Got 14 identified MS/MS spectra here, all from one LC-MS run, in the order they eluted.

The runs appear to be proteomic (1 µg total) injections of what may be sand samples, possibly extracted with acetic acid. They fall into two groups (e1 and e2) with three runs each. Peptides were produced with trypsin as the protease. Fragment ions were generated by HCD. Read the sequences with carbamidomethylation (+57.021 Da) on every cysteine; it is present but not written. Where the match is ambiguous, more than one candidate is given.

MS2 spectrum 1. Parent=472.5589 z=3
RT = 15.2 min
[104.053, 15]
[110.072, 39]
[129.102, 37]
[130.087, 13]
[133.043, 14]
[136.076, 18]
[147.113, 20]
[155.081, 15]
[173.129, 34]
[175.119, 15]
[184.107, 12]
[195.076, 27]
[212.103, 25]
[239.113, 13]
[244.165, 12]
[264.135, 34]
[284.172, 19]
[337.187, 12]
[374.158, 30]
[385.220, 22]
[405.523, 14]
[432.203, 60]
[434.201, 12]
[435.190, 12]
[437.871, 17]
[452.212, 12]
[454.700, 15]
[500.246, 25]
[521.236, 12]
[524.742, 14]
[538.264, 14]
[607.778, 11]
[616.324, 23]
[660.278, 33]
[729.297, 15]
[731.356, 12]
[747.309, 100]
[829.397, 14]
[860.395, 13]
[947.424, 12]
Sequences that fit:
#1 NPGVTSISCDTHK (near certain)
Explained intensity: 61%; Bonds covered: 10 of 12; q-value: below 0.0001; Order taken from the database: N1-P2, G3-V4
Annotated peaks:
[104.053, 15] "unknown"
[110.072, 39] "immonium H"
[129.102, 37] "y1-18"
[130.087, 13] "y1-17"
[133.043, 14] "immonium C(cam)"
[136.076, 18] "unknown"
[147.113, 20] "y1"
[155.081, 15] "internal-PG"
[173.129, 34] "unknown"
[175.119, 15] "unknown"
[184.107, 12] "a2"
[195.076, 27] "b2-17"
[212.103, 25] "b2"
[239.113, 13] "internal-TH"
[244.165, 12] "unknown"
[264.135, 34] "unknown"
[284.172, 19] "y2"
[337.187, 12] "unknown"
[374.158, 30] "y6^2"
[385.220, 22] "y3"
[405.523, 14] "unknown"
[432.203, 60] "unknown"
[434.201, 12] "unknown"
[435.190, 12] "unknown"
[437.871, 17] "unknown"
[452.212, 12] "b5-17"
[454.700, 15] "unknown"
[500.246, 25] "y4"
[521.236, 12] "unknown"
[524.742, 14] "y9^2"
[538.264, 14] "b6-18"
[607.778, 11] "unknown"
[616.324, 23] "unknown"
[660.278, 33] "y5"
[729.297, 15] "y6-18"
[731.356, 12] "unknown"
[747.309, 100] "y6"
[829.397, 14] "unknown"
[860.395, 13] "y7"
[947.424, 12] "y8"

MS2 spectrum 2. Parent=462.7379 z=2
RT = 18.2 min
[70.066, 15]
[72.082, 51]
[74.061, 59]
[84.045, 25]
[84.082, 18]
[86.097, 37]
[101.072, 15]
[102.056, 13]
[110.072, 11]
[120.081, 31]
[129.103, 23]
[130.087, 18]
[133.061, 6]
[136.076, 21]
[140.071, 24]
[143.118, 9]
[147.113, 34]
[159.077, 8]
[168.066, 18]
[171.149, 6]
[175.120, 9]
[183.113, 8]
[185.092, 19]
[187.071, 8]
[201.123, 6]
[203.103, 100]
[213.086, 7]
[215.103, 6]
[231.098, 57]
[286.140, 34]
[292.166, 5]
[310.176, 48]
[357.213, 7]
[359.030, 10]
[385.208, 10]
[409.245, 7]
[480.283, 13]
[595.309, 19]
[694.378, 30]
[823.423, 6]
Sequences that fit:
#1 TEVDAVYK (near certain)
Explained intensity: 73%; Bonds covered: 7 of 7; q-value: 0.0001; Order taken from the database: none
Annotated peaks:
[70.066, 15] "unknown"
[72.082, 51] "immonium V"
[74.061, 59] "a1"
[84.045, 25] "immonium E-18"
[84.082, 18] "immonium K-17"
[86.097, 37] "unknown"
[101.072, 15] "unknown"
[102.056, 13] "immonium E"
[110.072, 11] "unknown"
[120.081, 31] "unknown"
[129.103, 23] "y1-18"
[130.087, 18] "y1-17"
[133.061, 6] "unknown"
[136.076, 21] "immonium Y"
[140.071, 24] "unknown"
[143.118, 9] "unknown"
[147.113, 34] "y1"
[159.077, 8] "internal-DA-28"
[168.066, 18] "unknown"
[171.149, 6] "unknown"
[175.120, 9] "unknown"
[183.113, 8] "unknown"
[185.092, 19] "unknown"
[187.071, 8] "internal-DA"
[201.123, 6] "unknown"
[203.103, 100] "a2"
[213.086, 7] "b2-18"
[215.103, 6] "internal-VD"
[231.098, 57] "b2"
[286.140, 34] "internal-VDA"
[292.166, 5] "y2-18"
[310.176, 48] "y2"
[357.213, 7] "unknown"
[359.030, 10] "unknown"
[385.208, 10] "internal-VDAV"
[409.245, 7] "y3"
[480.283, 13] "y4"
[595.309, 19] "y5"
[694.378, 30] "y6"
[823.423, 6] "y7"

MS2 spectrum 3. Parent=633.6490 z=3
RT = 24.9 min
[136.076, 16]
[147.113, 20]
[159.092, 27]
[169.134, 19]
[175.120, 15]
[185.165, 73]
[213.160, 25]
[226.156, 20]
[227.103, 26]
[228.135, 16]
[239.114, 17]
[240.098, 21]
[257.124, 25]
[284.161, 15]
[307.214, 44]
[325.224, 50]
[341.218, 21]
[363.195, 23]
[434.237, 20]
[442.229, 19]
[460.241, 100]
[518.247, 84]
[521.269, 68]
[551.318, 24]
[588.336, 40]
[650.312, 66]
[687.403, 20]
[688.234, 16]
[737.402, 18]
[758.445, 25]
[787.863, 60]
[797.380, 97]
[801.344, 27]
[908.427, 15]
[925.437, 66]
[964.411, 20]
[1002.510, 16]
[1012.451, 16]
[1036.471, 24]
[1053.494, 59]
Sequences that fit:
#1 KPVPEWCDEAVKPSEK (near certain)
Explained intensity: 36%; Bonds covered: 11 of 15; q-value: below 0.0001; Order taken from the database: K1-P2, P4-E5, P13-E15
Annotated peaks:
[136.076, 16] "unknown"
[147.113, 20] "y1"
[159.092, 27] "immonium W"
[169.134, 19] "unknown"
[175.120, 15] "unknown"
[185.165, 73] "unknown"
[213.160, 25] "unknown"
[226.156, 20] "b2"
[227.103, 26] "unknown"
[228.135, 16] "unknown"
[239.114, 17] "unknown"
[240.098, 21] "unknown"
[257.124, 25] "unknown"
[284.161, 15] "unknown"
[307.214, 44] "b3-18"
[325.224, 50] "b3"
[341.218, 21] "unknown"
[363.195, 23] "unknown"
[434.237, 20] "unknown"
[442.229, 19] "y4-18"
[460.241, 100] "y4"
[518.247, 84] "unknown"
[521.269, 68] "unknown"
[551.318, 24] "b5"
[588.336, 40] "y5"
[650.312, 66] "unknown"
[687.403, 20] "y6"
[688.234, 16] "unknown"
[737.402, 18] "b6"
[758.445, 25] "y7"
[787.863, 60] "y13^2"
[797.380, 97] "unknown"
[801.344, 27] "unknown"
[908.427, 15] "unknown"
[925.437, 66] "unknown"
[964.411, 20] "unknown"
[1002.510, 16] "y9"
[1012.451, 16] "b8"
[1036.471, 24] "unknown"
[1053.494, 59] "unknown"
Looks chimeric with: LVQQFESASTR/2 at m/z 633.33, with y1 175.120, b2 213.160, b3 341.218, y4 434.237, y5 521.269, y6 650.312, y7 797.380, y8 925.437, y9 1053.494

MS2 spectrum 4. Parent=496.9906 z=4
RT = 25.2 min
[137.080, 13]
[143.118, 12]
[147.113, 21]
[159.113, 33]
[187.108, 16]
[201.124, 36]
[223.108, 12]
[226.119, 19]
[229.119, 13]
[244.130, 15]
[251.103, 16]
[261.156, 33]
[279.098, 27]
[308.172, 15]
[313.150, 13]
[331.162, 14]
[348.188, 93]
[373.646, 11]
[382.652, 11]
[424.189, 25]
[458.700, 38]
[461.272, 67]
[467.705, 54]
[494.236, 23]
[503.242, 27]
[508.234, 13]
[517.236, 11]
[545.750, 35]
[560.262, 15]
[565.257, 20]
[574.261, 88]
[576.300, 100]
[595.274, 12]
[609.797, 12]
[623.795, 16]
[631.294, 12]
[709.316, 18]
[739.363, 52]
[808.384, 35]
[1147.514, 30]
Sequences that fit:
#1 GIHGEHSESVGGVYDISNK (near certain)
Explained intensity: 82%; Bonds covered: 14 of 18; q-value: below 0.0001; Order taken from the database: G1-H3, G4-E5, S7-E8
Annotated peaks:
[137.080, 13] "unknown"
[143.118, 12] "a2"
[147.113, 21] "y1"
[159.113, 33] "internal-SV-28"
[187.108, 16] "internal-SV"
[201.124, 36] "internal-IS"
[223.108, 12] "unknown"
[226.119, 19] "unknown"
[229.119, 13] "internal-DI"
[244.130, 15] "y2-17"
[251.103, 16] "internal-YD-28"
[261.156, 33] "y2"
[279.098, 27] "internal-YD"
[308.172, 15] "b3"
[313.150, 13] "unknown"
[331.162, 14] "y3-17"
[348.188, 93] "y3"
[373.646, 11] "unknown"
[382.652, 11] "unknown"
[424.189, 25] "b8^2"
[458.700, 38] "b9-18^2"
[461.272, 67] "y4"
[467.705, 54] "b9^2"
[494.236, 23] "b5"
[503.242, 27] "unknown"
[508.234, 13] "b10-18^2"
[517.236, 11] "b10^2"
[545.750, 35] "b11^2"
[560.262, 15] "unknown"
[565.257, 20] "b12-18^2"
[574.261, 88] "b12^2"
[576.300, 100] "y5"
[595.274, 12] "unknown"
[609.797, 12] "unknown"
[623.795, 16] "b13^2"
[631.294, 12] "b6"
[709.316, 18] "unknown"
[739.363, 52] "y6"
[808.384, 35] "unknown"
[1147.514, 30] "b12"

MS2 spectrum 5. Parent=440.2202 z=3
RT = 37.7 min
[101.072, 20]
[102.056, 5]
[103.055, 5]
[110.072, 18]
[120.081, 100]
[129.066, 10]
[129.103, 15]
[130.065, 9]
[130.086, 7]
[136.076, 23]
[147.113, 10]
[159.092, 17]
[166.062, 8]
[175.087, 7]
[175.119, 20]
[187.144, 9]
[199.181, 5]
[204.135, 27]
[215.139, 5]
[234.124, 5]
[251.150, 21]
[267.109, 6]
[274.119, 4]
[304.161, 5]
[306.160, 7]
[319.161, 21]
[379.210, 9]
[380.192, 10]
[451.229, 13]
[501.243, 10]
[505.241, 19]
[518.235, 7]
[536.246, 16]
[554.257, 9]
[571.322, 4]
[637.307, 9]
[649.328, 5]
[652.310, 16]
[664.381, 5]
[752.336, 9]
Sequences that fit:
#1 IHESSIFWDGK (near certain)
Explained intensity: 61%; Bonds covered: 8 of 10; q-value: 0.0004; Order taken from the database: I1-H2
Annotated peaks:
[101.072, 20] "unknown"
[102.056, 5] "immonium E"
[103.055, 5] "unknown"
[110.072, 18] "immonium H"
[120.081, 100] "immonium F"
[129.066, 10] "unknown"
[129.103, 15] "y1-18"
[130.065, 9] "unknown"
[130.086, 7] "y1-17"
[136.076, 23] "unknown"
[147.113, 10] "y1"
[159.092, 17] "immonium W"
[166.062, 8] "unknown"
[175.087, 7] "unknown"
[175.119, 20] "unknown"
[187.144, 9] "unknown"
[199.181, 5] "unknown"
[204.135, 27] "y2"
[215.139, 5] "unknown"
[234.124, 5] "unknown"
[251.150, 21] "b2"
[267.109, 6] "internal-HE"
[274.119, 4] "unknown"
[304.161, 5] "unknown"
[306.160, 7] "unknown"
[319.161, 21] "y3"
[379.210, 9] "unknown"
[380.192, 10] "b3"
[451.229, 13] "unknown"
[501.243, 10] "unknown"
[505.241, 19] "y4"
[518.235, 7] "unknown"
[536.246, 16] "b5-18"
[554.257, 9] "b5"
[571.322, 4] "unknown"
[637.307, 9] "unknown"
[649.328, 5] "b6-18"
[652.310, 16] "y5"
[664.381, 5] "unknown"
[752.336, 9] "unknown"

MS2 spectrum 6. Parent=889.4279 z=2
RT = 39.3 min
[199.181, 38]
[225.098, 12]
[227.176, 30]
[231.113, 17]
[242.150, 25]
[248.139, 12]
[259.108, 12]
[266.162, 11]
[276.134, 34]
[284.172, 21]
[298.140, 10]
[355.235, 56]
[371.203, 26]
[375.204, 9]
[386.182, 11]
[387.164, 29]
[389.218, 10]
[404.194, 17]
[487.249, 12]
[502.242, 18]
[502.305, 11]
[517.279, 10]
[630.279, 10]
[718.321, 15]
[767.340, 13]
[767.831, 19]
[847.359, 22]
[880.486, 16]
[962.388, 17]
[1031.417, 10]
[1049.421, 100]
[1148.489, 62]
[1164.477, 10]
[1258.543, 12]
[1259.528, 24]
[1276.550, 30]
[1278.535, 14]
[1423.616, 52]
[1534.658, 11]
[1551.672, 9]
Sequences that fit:
#1 ILQFQVSDESEMSHK (near certain)
Explained intensity: 84%; Bonds covered: 11 of 14; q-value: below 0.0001; Order taken from the database: S10-E11, H14-K15
Annotated peaks:
[199.181, 38] "a2"
[225.098, 12] "internal-SH"
[227.176, 30] "b2"
[231.113, 17] "unknown"
[242.150, 25] "internal-LQ"
[248.139, 12] "internal-QF-28"
[259.108, 12] "unknown"
[266.162, 11] "y2-18"
[276.134, 34] "internal-QF"
[284.172, 21] "y2"
[298.140, 10] "unknown"
[355.235, 56] "b3"
[371.203, 26] "y3"
[375.204, 9] "internal-FQV"
[386.182, 11] "unknown"
[387.164, 29] "unknown"
[389.218, 10] "internal-LQF"
[404.194, 17] "internal-QFQ"
[487.249, 12] "unknown"
[502.242, 18] "y4"
[502.305, 11] "b4"
[517.279, 10] "internal-LQFQ"
[630.279, 10] "unknown"
[718.321, 15] "y6"
[767.340, 13] "y13-18^2"
[767.831, 19] "y13-17^2"
[847.359, 22] "y7"
[880.486, 16] "unknown"
[962.388, 17] "y8"
[1031.417, 10] "y9-18"
[1049.421, 100] "y9"
[1148.489, 62] "y10"
[1164.477, 10] "unknown"
[1258.543, 12] "y11-18"
[1259.528, 24] "y11-17"
[1276.550, 30] "y11"
[1278.535, 14] "unknown"
[1423.616, 52] "y12"
[1534.658, 11] "y13-17"
[1551.672, 9] "y13"

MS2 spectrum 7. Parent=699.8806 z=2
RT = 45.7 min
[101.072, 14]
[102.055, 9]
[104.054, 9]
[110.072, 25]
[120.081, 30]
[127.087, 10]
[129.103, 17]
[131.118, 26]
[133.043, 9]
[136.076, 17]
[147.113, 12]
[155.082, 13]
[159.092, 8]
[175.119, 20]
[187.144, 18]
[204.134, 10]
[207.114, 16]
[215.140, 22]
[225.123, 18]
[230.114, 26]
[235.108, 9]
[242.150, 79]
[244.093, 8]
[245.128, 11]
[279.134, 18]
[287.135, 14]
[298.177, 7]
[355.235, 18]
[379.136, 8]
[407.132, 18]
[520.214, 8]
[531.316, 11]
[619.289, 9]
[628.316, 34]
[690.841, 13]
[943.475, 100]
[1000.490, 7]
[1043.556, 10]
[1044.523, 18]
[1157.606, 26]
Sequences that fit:
#1 LQLTPFAPNGGAGR (very likely)
Explained intensity: 54%; Bonds covered: 5 of 13; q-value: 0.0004; Order taken from the database: L1-Q2, P5-A7, P8-G13
Annotated peaks:
[101.072, 14] "immonium Q"
[102.055, 9] "unknown"
[104.054, 9] "unknown"
[110.072, 25] "unknown"
[120.081, 30] "immonium F"
[127.087, 10] "unknown"
[129.103, 17] "unknown"
[131.118, 26] "unknown"
[133.043, 9] "unknown"
[136.076, 17] "unknown"
[147.113, 12] "unknown"
[155.082, 13] "unknown"
[159.092, 8] "unknown"
[175.119, 20] "y1"
[187.144, 18] "internal-LT-28"
[204.134, 10] "unknown"
[207.114, 16] "unknown"
[215.140, 22] "internal-LT"
[225.123, 18] "b2-17"
[230.114, 26] "unknown"
[235.108, 9] "unknown"
[242.150, 79] "b2"
[244.093, 8] "unknown"
[245.128, 11] "internal-PF"
[279.134, 18] "unknown"
[287.135, 14] "unknown"
[298.177, 7] "unknown"
[355.235, 18] "b3"
[379.136, 8] "unknown"
[407.132, 18] "unknown"
[520.214, 8] "unknown"
[531.316, 11] "unknown"
[619.289, 9] "unknown"
[628.316, 34] "y7"
[690.841, 13] "unknown"
[943.475, 100] "y10"
[1000.490, 7] "unknown"
[1043.556, 10] "unknown"
[1044.523, 18] "y11"
[1157.606, 26] "y12"

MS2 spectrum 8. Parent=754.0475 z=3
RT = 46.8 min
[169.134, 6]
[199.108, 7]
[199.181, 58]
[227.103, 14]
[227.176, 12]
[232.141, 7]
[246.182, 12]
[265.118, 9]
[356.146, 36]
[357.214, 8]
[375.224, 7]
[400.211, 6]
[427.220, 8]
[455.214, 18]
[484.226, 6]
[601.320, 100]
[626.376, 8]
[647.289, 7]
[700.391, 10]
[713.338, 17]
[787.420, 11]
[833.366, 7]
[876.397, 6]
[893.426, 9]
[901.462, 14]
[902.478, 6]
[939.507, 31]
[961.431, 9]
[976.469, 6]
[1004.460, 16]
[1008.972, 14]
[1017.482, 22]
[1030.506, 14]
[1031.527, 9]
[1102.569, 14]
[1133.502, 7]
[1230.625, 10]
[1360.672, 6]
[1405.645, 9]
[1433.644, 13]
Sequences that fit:
#1 LIGWRPTDYQENSVPEEVK (near certain)
Explained intensity: 72%; Bonds covered: 11 of 18; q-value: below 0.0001; Order taken from the database: G3-R5, P6-D8, P15-E16, V18-K19
Annotated peaks:
[169.134, 6] "unknown"
[199.108, 7] "internal-PT"
[199.181, 58] "a2"
[227.103, 14] "internal-PE"
[227.176, 12] "b2"
[232.141, 7] "unknown"
[246.182, 12] "y2"
[265.118, 9] "unknown"
[356.146, 36] "internal-PEE"
[357.214, 8] "y3-18"
[375.224, 7] "y3"
[400.211, 6] "internal-GWR"
[427.220, 8] "unknown"
[455.214, 18] "internal-VPEE"
[484.226, 6] "unknown"
[601.320, 100] "y5"
[626.376, 8] "b5"
[647.289, 7] "unknown"
[700.391, 10] "y6"
[713.338, 17] "unknown"
[787.420, 11] "y7"
[833.366, 7] "unknown"
[876.397, 6] "unknown"
[893.426, 9] "unknown"
[901.462, 14] "y8"
[902.478, 6] "unknown"
[939.507, 31] "b8"
[961.431, 9] "unknown"
[976.469, 6] "unknown"
[1004.460, 16] "unknown"
[1008.972, 14] "y17-17^2"
[1017.482, 22] "y17^2"
[1030.506, 14] "y9"
[1031.527, 9] "unknown"
[1102.569, 14] "b9"
[1133.502, 7] "unknown"
[1230.625, 10] "b10"
[1360.672, 6] "unknown"
[1405.645, 9] "unknown"
[1433.644, 13] "unknown"

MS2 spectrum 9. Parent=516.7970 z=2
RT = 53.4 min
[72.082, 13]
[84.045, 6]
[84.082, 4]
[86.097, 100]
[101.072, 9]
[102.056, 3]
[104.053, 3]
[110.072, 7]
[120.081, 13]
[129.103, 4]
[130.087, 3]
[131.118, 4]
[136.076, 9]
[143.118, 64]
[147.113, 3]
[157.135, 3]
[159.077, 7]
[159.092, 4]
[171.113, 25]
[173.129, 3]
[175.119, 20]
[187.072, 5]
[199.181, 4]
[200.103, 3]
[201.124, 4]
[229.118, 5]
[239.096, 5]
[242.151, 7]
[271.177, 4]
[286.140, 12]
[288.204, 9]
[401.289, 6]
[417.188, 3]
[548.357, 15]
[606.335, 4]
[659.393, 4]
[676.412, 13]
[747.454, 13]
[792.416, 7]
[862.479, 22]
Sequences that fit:
#1 GLDAQFLLR (near certain)
Explained intensity: 79%; Bonds covered: 7 of 8; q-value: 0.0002; Order taken from the database: G1-L2
Annotated peaks:
[72.082, 13] "unknown"
[84.045, 6] "immonium Q-17"
[84.082, 4] "unknown"
[86.097, 100] "immonium L/I"
[101.072, 9] "immonium Q"
[102.056, 3] "unknown"
[104.053, 3] "unknown"
[110.072, 7] "unknown"
[120.081, 13] "immonium F"
[129.103, 4] "unknown"
[130.087, 3] "unknown"
[131.118, 4] "unknown"
[136.076, 9] "unknown"
[143.118, 64] "a2"
[147.113, 3] "unknown"
[157.135, 3] "unknown"
[159.077, 7] "internal-DA-28"
[159.092, 4] "unknown"
[171.113, 25] "b2"
[173.129, 3] "unknown"
[175.119, 20] "y1"
[187.072, 5] "internal-DA"
[199.181, 4] "unknown"
[200.103, 3] "internal-AQ"
[201.124, 4] "internal-LD-28"
[229.118, 5] "internal-LD"
[239.096, 5] "unknown"
[242.151, 7] "unknown"
[271.177, 4] "y2-17"
[286.140, 12] "b3"
[288.204, 9] "y2"
[401.289, 6] "y3"
[417.188, 3] "unknown"
[548.357, 15] "y4"
[606.335, 4] "unknown"
[659.393, 4] "y5-17"
[676.412, 13] "y5"
[747.454, 13] "y6"
[792.416, 7] "unknown"
[862.479, 22] "y7"

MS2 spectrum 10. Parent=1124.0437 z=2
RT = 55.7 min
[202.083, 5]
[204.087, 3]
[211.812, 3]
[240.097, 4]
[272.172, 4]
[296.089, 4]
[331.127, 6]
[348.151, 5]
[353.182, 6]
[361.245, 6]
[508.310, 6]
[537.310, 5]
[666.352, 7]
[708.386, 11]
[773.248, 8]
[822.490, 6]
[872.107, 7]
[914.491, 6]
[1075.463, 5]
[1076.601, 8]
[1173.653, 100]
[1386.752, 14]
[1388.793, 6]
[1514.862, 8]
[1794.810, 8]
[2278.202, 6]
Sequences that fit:
#1 NSEQCNGAGGVPPASLAEFTLK (very likely)
Explained intensity: 67%; Bonds covered: 8 of 21; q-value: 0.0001; Order taken from the database: N1-S2, Q4-A8, G9-V11, P13-L16, A17-E18, T20-K22
Annotated peaks:
[202.083, 5] "b2"
[204.087, 3] "unknown"
[211.812, 3] "unknown"
[240.097, 4] "unknown"
[272.172, 4] "unknown"
[296.089, 4] "unknown"
[331.127, 6] "b3"
[348.151, 5] "unknown"
[353.182, 6] "internal-PPAS"
[361.245, 6] "y3"
[508.310, 6] "y4"
[537.310, 5] "unknown"
[666.352, 7] "unknown"
[708.386, 11] "y6"
[773.248, 8] "b7-17"
[822.490, 6] "unknown"
[872.107, 7] "unknown"
[914.491, 6] "unknown"
[1075.463, 5] "unknown"
[1076.601, 8] "y10"
[1173.653, 100] "y11"
[1386.752, 14] "y14"
[1388.793, 6] "unknown"
[1514.862, 8] "unknown"
[1794.810, 8] "unknown"
[2278.202, 6] "unknown"

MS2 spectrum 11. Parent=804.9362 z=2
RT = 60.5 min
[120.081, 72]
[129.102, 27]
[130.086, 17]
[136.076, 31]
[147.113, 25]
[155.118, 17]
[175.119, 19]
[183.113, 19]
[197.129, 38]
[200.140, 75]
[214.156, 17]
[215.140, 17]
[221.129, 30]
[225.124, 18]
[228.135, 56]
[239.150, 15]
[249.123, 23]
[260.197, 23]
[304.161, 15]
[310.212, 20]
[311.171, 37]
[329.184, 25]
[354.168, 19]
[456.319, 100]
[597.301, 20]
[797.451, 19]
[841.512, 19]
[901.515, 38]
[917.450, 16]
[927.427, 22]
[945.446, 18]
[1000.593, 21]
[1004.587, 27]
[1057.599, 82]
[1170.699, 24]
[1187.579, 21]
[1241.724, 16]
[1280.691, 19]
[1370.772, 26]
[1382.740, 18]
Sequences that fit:
#1 NLTFEYNTGLPVIK (near certain)
Explained intensity: 58%; Bonds covered: 7 of 13; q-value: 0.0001; Order taken from the database: N1-L2, F4-E5, N7-L10, P11-V12
Annotated peaks:
[120.081, 72] "immonium F"
[129.102, 27] "y1-18"
[130.086, 17] "y1-17"
[136.076, 31] "immonium Y"
[147.113, 25] "y1"
[155.118, 17] "unknown"
[175.119, 19] "unknown"
[183.113, 19] "unknown"
[197.129, 38] "internal-PV"
[200.140, 75] "a2"
[214.156, 17] "unknown"
[215.140, 17] "internal-LT"
[221.129, 30] "internal-TF-28"
[225.124, 18] "unknown"
[228.135, 56] "b2"
[239.150, 15] "unknown"
[249.123, 23] "internal-TF"
[260.197, 23] "y2"
[304.161, 15] "unknown"
[310.212, 20] "internal-LPV"
[311.171, 37] "b3-18"
[329.184, 25] "b3"
[354.168, 19] "unknown"
[456.319, 100] "y4"
[597.301, 20] "unknown"
[797.451, 19] "unknown"
[841.512, 19] "y8"
[901.515, 38] "unknown"
[917.450, 16] "unknown"
[927.427, 22] "unknown"
[945.446, 18] "unknown"
[1000.593, 21] "unknown"
[1004.587, 27] "y9"
[1057.599, 82] "unknown"
[1170.699, 24] "unknown"
[1187.579, 21] "unknown"
[1241.724, 16] "unknown"
[1280.691, 19] "y11"
[1370.772, 26] "unknown"
[1382.740, 18] "unknown"

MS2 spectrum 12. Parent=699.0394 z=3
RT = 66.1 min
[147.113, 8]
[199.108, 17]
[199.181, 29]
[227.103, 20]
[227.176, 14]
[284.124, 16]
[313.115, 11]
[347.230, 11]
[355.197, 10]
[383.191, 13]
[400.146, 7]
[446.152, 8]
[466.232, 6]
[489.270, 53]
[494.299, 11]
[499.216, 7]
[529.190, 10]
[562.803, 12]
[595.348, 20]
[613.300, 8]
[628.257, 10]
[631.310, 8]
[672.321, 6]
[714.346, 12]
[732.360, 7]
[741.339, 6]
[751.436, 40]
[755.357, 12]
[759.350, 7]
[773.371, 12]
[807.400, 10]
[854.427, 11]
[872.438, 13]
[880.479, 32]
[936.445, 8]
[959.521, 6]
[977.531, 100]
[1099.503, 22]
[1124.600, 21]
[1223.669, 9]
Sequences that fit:
#1 LIESNDTVVFPEGVTFTVK (near certain)
Explained intensity: 78%; Bonds covered: 12 of 18; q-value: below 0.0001; Order taken from the database: E3-D6, G13-V14, T17-V18
Annotated peaks:
[147.113, 8] "y1"
[199.108, 17] "internal-PE-28"
[199.181, 29] "a2"
[227.103, 20] "internal-PE"
[227.176, 14] "b2"
[284.124, 16] "internal-PEG"
[313.115, 11] "unknown"
[347.230, 11] "y3"
[355.197, 10] "unknown"
[383.191, 13] "internal-PEGV"
[400.146, 7] "unknown"
[446.152, 8] "internal-ESND"
[466.232, 6] "unknown"
[489.270, 53] "y9^2"
[494.299, 11] "y4"
[499.216, 7] "unknown"
[529.190, 10] "unknown"
[562.803, 12] "y10^2"
[595.348, 20] "y5"
[613.300, 8] "unknown"
[628.257, 10] "unknown"
[631.310, 8] "internal-PEGVTF"
[672.321, 6] "b6"
[714.346, 12] "unknown"
[732.360, 7] "unknown"
[741.339, 6] "unknown"
[751.436, 40] "y7"
[755.357, 12] "b7-18"
[759.350, 7] "unknown"
[773.371, 12] "b7"
[807.400, 10] "unknown"
[854.427, 11] "b8-18"
[872.438, 13] "b8"
[880.479, 32] "y8"
[936.445, 8] "unknown"
[959.521, 6] "y9-18"
[977.531, 100] "y9"
[1099.503, 22] "unknown"
[1124.600, 21] "y10"
[1223.669, 9] "y11"

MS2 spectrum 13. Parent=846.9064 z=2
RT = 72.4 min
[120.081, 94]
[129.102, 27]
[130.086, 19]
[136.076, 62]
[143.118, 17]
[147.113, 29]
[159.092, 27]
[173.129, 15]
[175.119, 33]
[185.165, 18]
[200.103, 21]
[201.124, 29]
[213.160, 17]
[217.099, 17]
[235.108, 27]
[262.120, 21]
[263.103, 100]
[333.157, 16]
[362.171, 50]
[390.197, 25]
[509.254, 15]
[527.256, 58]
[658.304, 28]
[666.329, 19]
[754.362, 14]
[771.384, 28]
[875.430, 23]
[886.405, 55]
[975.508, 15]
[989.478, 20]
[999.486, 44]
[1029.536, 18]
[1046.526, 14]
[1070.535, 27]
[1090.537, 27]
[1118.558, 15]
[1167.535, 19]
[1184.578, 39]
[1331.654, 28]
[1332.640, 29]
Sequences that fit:
#1 FDVFNALDLMHNEK (near certain)
Explained intensity: 65%; Bonds covered: 11 of 13; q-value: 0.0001; Order taken from the database: F1-D2, N12-E13
Annotated peaks:
[120.081, 94] "immonium F"
[129.102, 27] "y1-18"
[130.086, 19] "y1-17"
[136.076, 62] "unknown"
[143.118, 17] "unknown"
[147.113, 29] "y1"
[159.092, 27] "unknown"
[173.129, 15] "unknown"
[175.119, 33] "unknown"
[185.165, 18] "unknown"
[200.103, 21] "unknown"
[201.124, 29] "unknown"
[213.160, 17] "unknown"
[217.099, 17] "unknown"
[235.108, 27] "a2"
[262.120, 21] "internal-FN"
[263.103, 100] "b2"
[333.157, 16] "internal-FNA"
[362.171, 50] "b3"
[390.197, 25] "y3"
[509.254, 15] "y4-18"
[527.256, 58] "y4"
[658.304, 28] "y5"
[666.329, 19] "y11^2"
[754.362, 14] "y6-17"
[771.384, 28] "y6"
[875.430, 23] "unknown"
[886.405, 55] "y7"
[975.508, 15] "unknown"
[989.478, 20] "unknown"
[999.486, 44] "y8"
[1029.536, 18] "unknown"
[1046.526, 14] "unknown"
[1070.535, 27] "y9"
[1090.537, 27] "unknown"
[1118.558, 15] "unknown"
[1167.535, 19] "y10-17"
[1184.578, 39] "y10"
[1331.654, 28] "y11"
[1332.640, 29] "unknown"

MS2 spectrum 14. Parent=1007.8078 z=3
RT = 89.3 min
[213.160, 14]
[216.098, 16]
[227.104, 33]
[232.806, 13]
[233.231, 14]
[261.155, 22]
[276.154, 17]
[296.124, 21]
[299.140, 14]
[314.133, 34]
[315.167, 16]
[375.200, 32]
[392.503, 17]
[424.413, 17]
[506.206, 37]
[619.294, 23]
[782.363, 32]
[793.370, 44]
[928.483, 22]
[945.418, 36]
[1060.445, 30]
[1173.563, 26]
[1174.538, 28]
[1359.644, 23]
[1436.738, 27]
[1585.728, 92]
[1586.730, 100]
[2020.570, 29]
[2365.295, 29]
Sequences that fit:
#1 SINTFGSSWQNTIPESVIDYYLDDEK (very likely)
Explained intensity: 66%; Bonds covered: 9 of 25; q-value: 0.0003; Order taken from the database: S1-N3, T4-I13, P14-E15, S16-I18, E25-K26
Annotated peaks:
[213.160, 14] "internal-VI"
[216.098, 16] "internal-NT"
[227.104, 33] "internal-PE"
[232.806, 13] "unknown"
[233.231, 14] "unknown"
[261.155, 22] "unknown"
[276.154, 17] "y2"
[296.124, 21] "internal-PES-18"
[299.140, 14] "unknown"
[314.133, 34] "internal-PES"
[315.167, 16] "b3"
[375.200, 32] "unknown"
[392.503, 17] "unknown"
[424.413, 17] "unknown"
[506.206, 37] "y4"
[619.294, 23] "y5"
[782.363, 32] "y6"
[793.370, 44] "y13^2"
[928.483, 22] "unknown"
[945.418, 36] "y7"
[1060.445, 30] "y8"
[1173.563, 26] "unknown"
[1174.538, 28] "unknown"
[1359.644, 23] "y11"
[1436.738, 27] "unknown"
[1585.728, 92] "y13"
[1586.730, 100] "y13 isotope"
[2020.570, 29] "unknown"
[2365.295, 29] "unknown"